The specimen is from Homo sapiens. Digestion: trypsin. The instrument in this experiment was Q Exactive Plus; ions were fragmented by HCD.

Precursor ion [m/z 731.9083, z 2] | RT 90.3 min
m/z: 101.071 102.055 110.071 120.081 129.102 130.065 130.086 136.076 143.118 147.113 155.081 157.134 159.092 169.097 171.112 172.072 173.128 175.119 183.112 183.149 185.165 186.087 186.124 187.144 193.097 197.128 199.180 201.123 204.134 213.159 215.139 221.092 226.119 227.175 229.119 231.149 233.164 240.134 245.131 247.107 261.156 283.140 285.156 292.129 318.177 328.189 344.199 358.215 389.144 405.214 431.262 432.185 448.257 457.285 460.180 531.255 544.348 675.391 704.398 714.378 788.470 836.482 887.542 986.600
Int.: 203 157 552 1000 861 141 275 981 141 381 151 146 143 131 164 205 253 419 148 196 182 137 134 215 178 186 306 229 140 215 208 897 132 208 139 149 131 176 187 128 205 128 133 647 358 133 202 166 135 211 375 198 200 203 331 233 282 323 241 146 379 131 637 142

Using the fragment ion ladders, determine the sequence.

For the precursor at m/z 731.9083 in charge state 2+, the neutral mass is 1461.802 Da.

y series, C-terminal end first, starting from the mass of water plus a proton (19.018):
y1 147.113: +128.095 = K
y2 261.156: +114.043 = N
y3 318.177: +57.021 = G
y4 431.262: +113.085 = L/I
y5 544.348: +113.086 = L/I
y6 675.391: +131.043 = M
y7 788.470: +113.079 = L/I
y8 887.542: +99.072 = V
y9 986.600: +99.058 = V
Step from the final y ion to the whole peptide (MH+): 476.21 = an open gap

b series, read from the N-terminus, starting from a proton (1.007):
b2 221.092: +220.085 = a gap consistent with G + Y
b3 292.129: +71.037 = A

Between the cleavages of b 292.129 and y 986.600, by the precursor mass: 185.09 = a gap consistent with A + N, or G + Q

These singly charged ions give only part of the sequence: <220.085>A<185.09>VVLMLLGNK. Each L may be isoleucine.

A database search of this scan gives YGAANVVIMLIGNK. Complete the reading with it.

The gap of 220.085 is YG, calculated 220.085.
The gap of 185.09 is AN, calculated 185.080.
The whole peptide comes to 1461.801 Da, against 1461.802 measured.

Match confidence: confident
Peak assignments:
y1-H2O	129.10
y1-NH3	130.09
immonium Y	136.08
y1	147.11
a2	193.10
b2	221.09
y2	261.16
ANV internal	285.16
b3	292.13
y3	318.18
VIM internal	344.20
IML internal	358.22
y4	431.26
VIML internal	457.29
b5-NH3	460.18
y5	544.35
y6	675.39
y7	788.47
y8	887.54
y9	986.60